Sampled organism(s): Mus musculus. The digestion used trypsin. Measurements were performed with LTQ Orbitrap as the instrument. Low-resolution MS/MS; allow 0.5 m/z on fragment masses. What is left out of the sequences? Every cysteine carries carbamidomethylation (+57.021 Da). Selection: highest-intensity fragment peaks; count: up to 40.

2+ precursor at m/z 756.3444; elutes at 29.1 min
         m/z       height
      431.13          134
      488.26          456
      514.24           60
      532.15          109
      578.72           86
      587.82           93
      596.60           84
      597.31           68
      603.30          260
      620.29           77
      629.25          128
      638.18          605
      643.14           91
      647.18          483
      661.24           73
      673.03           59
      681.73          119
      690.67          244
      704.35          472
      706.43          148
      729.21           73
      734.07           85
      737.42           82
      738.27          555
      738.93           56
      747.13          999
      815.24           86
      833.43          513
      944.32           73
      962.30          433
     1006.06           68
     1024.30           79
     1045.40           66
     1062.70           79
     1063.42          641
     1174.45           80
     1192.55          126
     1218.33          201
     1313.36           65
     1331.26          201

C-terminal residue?
Arginine, symbol R.

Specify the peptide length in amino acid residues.
Residue count: 13.

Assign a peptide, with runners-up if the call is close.
MSTETEETDGHLR(+6.02)
ID confidence: confident, 99%

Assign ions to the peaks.
747.13 [precursor-H2O 2+], 1063.42 [y9], 833.43 [y7], 647.18 [y11 2+], 704.35 [y6], 488.26 [y4], 962.30 [y8], 603.30 [y5], 690.67 [y12 2+], 1331.26 [b12], 1218.33 [b11], 431.13 [y3 or b4-H2O], 1192.55 [y10], 681.73 [y12-H2O 2+], 532.15 [b5-H2O], 587.82 [y10-H2O 2+], 815.24 [y7-H2O], 596.60 [y10 2+], 1174.45 [y10-H2O], 1024.30 [b9], 661.24 [b6-H2O], 944.32 [y8-H2O], 1045.40 [y9-H2O], 1313.36 [b12-H2O]

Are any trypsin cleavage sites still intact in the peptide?
It has none.

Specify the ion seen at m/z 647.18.
What appears at m/z 647.18 is y11 2+, namely the last 11 residues (TETEETDGHLR), charge 2+.